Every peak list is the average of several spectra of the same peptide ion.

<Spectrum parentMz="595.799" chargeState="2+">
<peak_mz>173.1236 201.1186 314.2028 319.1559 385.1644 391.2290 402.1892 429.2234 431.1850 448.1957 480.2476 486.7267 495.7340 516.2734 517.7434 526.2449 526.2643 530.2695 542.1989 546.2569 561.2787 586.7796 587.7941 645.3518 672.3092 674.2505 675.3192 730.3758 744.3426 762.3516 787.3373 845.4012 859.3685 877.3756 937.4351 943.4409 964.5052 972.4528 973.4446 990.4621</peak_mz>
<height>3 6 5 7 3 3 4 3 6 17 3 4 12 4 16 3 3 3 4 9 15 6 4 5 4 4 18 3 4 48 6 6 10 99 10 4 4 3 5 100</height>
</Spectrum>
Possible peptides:
1) SLLDSNLEDGK, probability 99%
Mods: none
Molecular formula: C49H83N13O21
Calculated monoisotopic mass: 1189.5826 Da
Intensity explained: 76%
Bonds covered: 7 of 10
Marked peaks: 319.1559 is y3, 448.1957 is y4, 561.2787 is y5, 675.3192 is y6, 762.3516 is y7, 877.3756 is y8, 990.4621 is y9, 495.7340 is y9++, 201.1186 is b2, 314.2028 is b3, 429.2234 is b4, 744.3426 is y7-H2O, 859.3685 is y8-H2O, 972.4528 is y9-H2O, 486.7267 is y9-H2O++, 173.1236 is a2, 586.7796 is parent-H2O++

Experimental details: The sample is from Zea mays. Fragment ions were generated by CID.